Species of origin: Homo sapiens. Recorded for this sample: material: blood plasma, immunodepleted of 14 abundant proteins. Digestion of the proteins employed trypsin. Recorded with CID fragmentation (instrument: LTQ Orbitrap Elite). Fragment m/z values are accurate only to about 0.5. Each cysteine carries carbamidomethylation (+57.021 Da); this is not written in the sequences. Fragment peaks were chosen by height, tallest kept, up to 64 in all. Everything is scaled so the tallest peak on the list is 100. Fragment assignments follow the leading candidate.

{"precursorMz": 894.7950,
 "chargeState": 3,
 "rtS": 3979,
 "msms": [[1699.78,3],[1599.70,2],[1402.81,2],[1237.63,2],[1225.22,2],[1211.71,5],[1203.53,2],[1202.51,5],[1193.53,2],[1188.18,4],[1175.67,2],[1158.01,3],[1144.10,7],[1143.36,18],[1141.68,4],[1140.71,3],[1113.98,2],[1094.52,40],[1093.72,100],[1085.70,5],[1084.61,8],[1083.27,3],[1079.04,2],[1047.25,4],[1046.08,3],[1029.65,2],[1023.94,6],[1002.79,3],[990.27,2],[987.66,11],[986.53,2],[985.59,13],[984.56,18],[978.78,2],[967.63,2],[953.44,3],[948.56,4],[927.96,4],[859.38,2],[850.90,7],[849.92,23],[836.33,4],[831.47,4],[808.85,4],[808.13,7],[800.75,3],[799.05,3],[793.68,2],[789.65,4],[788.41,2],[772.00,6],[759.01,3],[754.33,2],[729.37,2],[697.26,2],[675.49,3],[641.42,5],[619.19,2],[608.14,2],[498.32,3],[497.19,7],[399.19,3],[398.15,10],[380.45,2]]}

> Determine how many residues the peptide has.
It contains 24 residues.

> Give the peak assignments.
b3	398.15
b3 iso1	399.19
b4	497.19
y6	675.49
b13^2+	772.00
y7	788.41
y15^2+	799.05
b15^2+	849.92
y9	984.56
y9 iso1	985.59
y18^2+	987.66
y20-H2O^2+	1084.61
y20^2+	1093.72
b10 or y21^2+	1143.36
y22^2+	1211.71
y13	1402.81
b14	1599.70

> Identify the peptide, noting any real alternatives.
FLHVPDTFEGHFDGVPVISKGQQK [very high, 99%]

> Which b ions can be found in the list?
b3, b4, b13, b14 and b15.

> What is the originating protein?
Inter-alpha-trypsin inhibitor heavy chain H2 (ITIH2, P19823), residues 223 to 246.

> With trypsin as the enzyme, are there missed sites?
Number missed: 1, directly after K20.

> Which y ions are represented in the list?
y6, y7, y9, y13, y15, y18, y20 and y22.